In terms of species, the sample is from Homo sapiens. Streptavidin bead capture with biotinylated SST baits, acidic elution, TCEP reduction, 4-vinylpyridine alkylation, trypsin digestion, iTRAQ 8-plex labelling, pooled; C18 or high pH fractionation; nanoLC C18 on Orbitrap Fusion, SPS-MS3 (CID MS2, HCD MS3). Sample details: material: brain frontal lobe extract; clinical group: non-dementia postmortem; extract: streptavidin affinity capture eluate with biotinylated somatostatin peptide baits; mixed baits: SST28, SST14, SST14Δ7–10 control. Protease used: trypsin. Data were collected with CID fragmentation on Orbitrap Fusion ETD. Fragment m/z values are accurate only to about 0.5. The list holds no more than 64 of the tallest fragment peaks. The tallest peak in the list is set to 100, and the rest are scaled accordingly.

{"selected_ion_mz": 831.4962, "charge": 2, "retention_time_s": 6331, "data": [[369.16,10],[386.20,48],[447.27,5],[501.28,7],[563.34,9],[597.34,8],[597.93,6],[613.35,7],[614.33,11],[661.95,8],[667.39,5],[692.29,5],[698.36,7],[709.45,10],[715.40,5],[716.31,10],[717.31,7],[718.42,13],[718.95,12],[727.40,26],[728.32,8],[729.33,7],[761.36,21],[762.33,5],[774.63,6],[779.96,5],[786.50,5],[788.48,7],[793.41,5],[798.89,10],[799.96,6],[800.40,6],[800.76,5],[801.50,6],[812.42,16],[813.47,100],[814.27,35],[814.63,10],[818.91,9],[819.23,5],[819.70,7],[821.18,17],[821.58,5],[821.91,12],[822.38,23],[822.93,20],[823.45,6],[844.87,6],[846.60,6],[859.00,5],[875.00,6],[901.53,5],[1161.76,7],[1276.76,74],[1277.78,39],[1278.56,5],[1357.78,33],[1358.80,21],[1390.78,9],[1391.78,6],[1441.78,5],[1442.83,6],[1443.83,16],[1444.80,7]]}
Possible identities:
  LLIEK[iTRAQ8plex]FIDNPR | 0.99
Mods: an iTRAQ 8-plex tag on K5; Formula: C70[13C]7H128N19[15N]O20; Calculated mass: 1660.9819 Da; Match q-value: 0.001; Protein match: Propionyl-CoA carboxylase alpha chain, mitochondrial (PCCA, P05165); Protein positions: 258-268; Neutral mass: 1660.978 Da; Order taken from the database: E4-K5, P10-R11
Peaks accounted for: 386.20 [y3] | 501.28 [y4] | 614.33 [y5] | 761.36 [y6] | 661.95 [y8^2+] | 718.42 [y9^2+] | 901.53 [b5] | 1161.76 [b7] | 1276.76 [b8] | 1390.78 [b9] | 369.16 [y3-NH3] | 709.45 [y9-H2O^2+] | 597.34 [y7^2+ or y5-NH3] | 822.38 [parent-H2O^2+] | 762.33 [y6 13C] | 1277.78 [b8 13C] | 1391.78 [b9 13C]